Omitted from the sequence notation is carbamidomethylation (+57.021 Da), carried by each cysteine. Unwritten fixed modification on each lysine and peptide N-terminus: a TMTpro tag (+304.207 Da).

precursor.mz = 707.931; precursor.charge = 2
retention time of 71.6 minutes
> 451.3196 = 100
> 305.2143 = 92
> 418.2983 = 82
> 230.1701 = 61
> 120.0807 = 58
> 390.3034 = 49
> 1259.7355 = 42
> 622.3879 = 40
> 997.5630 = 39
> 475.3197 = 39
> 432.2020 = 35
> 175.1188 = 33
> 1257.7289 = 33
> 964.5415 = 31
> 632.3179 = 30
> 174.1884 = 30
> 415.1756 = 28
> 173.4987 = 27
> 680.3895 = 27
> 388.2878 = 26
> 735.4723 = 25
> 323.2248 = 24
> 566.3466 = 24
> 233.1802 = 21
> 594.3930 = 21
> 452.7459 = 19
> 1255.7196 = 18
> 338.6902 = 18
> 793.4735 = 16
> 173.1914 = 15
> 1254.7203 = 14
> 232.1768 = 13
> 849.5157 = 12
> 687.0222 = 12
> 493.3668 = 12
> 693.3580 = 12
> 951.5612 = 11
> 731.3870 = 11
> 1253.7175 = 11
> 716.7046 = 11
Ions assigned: 120.0807 imm. F | 305.2143 intact tag | 390.3034 a1 | 418.2983 b1 | 451.3196 y1 | 475.3197 b2 | 566.3466 y2 | 594.3930 a3 | 622.3879 b3 | 680.3895 y3 | 735.4723 b4 | 793.4735 y4 | 849.5157 b5 | 964.5415 b6 | 997.5630 y6
Match: IGFLNDK (99%)
Chemical formula: C53[13C]14H109N11[15N]4O17
Bond coverage: 6 of 6
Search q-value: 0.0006
Protein: 7-methylguanosine phosphate-specific 5'-nucleotidase (Nt5c3b, Q6AYP7)
Location: 250-256
Measured neutral mass: 1413.847 Da

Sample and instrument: The biological material was derived from Rattus norvegicus. The sample: material: whole brain. Digestion was done with trypsin. Instrument and fragmentation method: Orbitrap Fusion, HCD.